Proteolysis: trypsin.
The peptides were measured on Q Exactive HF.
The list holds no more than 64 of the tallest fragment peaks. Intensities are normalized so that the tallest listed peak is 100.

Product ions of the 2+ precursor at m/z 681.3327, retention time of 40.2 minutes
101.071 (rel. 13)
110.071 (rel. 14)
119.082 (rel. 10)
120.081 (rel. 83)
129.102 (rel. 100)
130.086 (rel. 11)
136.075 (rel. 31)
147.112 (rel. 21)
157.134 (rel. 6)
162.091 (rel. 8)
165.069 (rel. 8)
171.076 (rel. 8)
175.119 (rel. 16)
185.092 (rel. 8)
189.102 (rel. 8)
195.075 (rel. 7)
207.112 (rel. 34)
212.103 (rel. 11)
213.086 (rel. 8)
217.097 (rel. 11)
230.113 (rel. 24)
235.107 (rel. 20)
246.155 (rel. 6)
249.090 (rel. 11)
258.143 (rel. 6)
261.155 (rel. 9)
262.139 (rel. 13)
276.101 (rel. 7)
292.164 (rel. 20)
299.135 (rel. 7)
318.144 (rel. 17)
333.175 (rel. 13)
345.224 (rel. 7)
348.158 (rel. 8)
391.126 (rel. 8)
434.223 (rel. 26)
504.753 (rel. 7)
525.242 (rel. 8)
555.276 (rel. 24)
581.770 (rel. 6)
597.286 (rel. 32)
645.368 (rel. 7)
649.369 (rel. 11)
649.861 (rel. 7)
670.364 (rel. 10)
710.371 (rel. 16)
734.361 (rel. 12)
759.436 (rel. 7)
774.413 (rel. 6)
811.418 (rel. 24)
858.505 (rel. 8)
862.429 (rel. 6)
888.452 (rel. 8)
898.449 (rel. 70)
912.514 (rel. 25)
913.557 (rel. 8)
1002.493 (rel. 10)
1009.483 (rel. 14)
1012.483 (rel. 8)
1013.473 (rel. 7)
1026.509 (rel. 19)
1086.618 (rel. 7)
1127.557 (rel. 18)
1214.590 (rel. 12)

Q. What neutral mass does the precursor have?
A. (m/z − 1.00728) × 2 = 1360.651 Da.

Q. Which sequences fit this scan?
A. FSTQSTLYTADK
Confidence: firm, 99%
Close rivals: nothing close

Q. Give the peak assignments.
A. {"y1-H2O": 129.10, "F immonium": 120.08, "y8": 898.45, "a2": 207.11, "y5": 597.29, "Y immonium": 136.08, "y4": 434.22, "internal TQ": 230.11, "y10-H2O++": 555.28, "y7": 811.42, "y1": 147.11, "b2": 235.11, "y9": 1026.51, "y10": 1127.56, "b3-H2O": 318.14, "y6": 710.37, "y9-NH3": 1009.48, "y3": 333.18, "Q immonium": 101.07, "y2": 262.14, "y11": 1214.59, "internal TQ-H2O": 212.10, "b2-H2O": 217.10, "y1-NH3": 130.09, "y9-H2O++": 504.75}
Looks chimeric with: M[Oxidation]QDLVDKLQQK [z=2] - b2 276.10, b3 391.13, y6 759.44, y7 858.51, y9 1086.62